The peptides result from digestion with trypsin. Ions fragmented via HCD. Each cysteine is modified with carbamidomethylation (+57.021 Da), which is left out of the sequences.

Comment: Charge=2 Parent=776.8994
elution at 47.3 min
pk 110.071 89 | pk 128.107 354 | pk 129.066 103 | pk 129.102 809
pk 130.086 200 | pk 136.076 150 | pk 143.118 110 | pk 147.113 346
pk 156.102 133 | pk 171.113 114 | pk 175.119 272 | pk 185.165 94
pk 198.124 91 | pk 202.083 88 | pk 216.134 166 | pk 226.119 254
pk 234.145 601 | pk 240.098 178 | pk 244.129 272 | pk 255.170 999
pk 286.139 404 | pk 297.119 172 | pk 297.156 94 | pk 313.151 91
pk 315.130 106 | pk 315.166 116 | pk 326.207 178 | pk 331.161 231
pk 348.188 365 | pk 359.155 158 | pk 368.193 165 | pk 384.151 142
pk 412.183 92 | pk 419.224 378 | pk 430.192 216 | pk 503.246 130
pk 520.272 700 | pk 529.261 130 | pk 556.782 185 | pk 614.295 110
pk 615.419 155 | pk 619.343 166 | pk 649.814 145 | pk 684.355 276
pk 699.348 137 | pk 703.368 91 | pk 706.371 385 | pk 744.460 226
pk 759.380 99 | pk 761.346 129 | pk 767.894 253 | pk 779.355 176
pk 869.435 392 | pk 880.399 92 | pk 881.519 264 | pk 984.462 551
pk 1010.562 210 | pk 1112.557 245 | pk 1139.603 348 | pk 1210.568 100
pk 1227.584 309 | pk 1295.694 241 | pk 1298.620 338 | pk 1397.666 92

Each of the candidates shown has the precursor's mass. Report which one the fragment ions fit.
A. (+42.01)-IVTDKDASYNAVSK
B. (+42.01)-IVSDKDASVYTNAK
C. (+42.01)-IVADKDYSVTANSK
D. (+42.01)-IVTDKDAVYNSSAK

Candidate C: (+42.01)-IVADKDYSVTANSK. Matching b and y ions: 8 for A, 7 for B, 20 for C and 7 for D.

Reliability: firm, 99%
Interpreted peaks:
ion	m/z
a_1	128.107
y_1-H2O	129.102
y_1-NH3	130.086
imm. Y	136.076
int. VA-CO	143.118
y_1	147.113
b_1	156.102
int. VA	171.113
int. NS	202.083
y_2-H2O	216.134
y_2	234.145
int. DK	244.129
b_2	255.170
int. VAD	286.139
int. ADK	315.166
b_3	326.207
y_3-NH3	331.161
y_3	348.188
int. DKD	359.155
y_4	419.224
int. ADKD	430.192
y_5-NH3	503.246
y_5	520.272
y_10 2+	556.782
y_11 2+	614.295
y_6	619.343
y_12 2+	649.814
b_6	684.355
y_13 2+	699.348
y_7	706.371
p-H2O 2+	767.894
y_8	869.435
y_9	984.462
y_10	1112.557
y_11-NH3	1210.568
y_11	1227.584
y_12	1298.620